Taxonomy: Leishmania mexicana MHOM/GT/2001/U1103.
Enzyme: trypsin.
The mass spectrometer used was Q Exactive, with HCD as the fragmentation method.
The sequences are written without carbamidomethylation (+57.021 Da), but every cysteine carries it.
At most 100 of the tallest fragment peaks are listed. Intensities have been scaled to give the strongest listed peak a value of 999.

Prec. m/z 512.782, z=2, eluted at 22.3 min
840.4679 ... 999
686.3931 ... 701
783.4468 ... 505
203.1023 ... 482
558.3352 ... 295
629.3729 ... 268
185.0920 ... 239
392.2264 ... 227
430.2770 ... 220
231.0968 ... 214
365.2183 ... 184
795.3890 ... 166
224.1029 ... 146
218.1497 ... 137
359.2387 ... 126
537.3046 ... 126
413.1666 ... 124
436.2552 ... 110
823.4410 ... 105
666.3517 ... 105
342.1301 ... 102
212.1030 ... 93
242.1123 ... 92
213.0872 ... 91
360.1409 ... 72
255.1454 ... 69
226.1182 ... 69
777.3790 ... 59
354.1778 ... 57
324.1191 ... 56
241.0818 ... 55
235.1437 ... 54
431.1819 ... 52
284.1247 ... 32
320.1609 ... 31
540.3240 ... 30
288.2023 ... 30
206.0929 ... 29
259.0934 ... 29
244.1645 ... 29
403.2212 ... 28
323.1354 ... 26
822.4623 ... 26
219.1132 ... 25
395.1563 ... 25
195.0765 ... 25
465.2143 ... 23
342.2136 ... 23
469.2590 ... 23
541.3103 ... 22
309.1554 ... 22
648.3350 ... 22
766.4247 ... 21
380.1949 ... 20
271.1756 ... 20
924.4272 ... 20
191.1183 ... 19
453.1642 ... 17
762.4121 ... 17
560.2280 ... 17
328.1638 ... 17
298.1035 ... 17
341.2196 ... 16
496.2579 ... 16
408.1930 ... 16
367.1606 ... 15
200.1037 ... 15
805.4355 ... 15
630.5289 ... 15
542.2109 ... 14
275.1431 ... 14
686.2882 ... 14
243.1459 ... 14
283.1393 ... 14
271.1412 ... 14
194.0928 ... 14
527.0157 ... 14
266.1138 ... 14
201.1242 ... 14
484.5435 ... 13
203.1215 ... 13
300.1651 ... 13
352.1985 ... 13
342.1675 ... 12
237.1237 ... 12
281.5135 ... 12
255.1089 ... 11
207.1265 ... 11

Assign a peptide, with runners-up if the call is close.
SPGPGAQAALR
Confidence: secure, 99%
Could also be: none close

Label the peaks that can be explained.
185.09 b2+ | 200.10 int(AQ) | 212.10 int(GPG) | 224.10 b3-H2O+ | 226.12 int(PGA) | 242.11 b3+ | 271.14 int(AQA) | 271.18 y2-NH3+ | 283.14 int(GPGA) | 288.20 y2+ | 309.16 int(PGPG) | 328.16 int(GAQA) | 342.21 y3-NH3+ | 354.18 int(PGAQ) | 359.24 y3+ | 380.19 int(PGPGA) | 392.23 y8++ | 430.28 y4+ | 469.26 y10++ | 541.31 y5-NH3+ | 558.34 y5+ | 629.37 y6+ | 686.39 y7+ | 766.42 y8-NH3+ | 783.45 y8+ | 823.44 y9-NH3+ | 840.47 y9+
Apparently also in the isolation window: TEEETAFAK, 2+, precursor 513.24. Ions: 218.15 y2+ | 231.10 b2+ | 360.14 b3+ | 365.22 y3+ | 436.26 y4+ | 537.30 y5+ | 795.39 y7+ | 924.43 y8+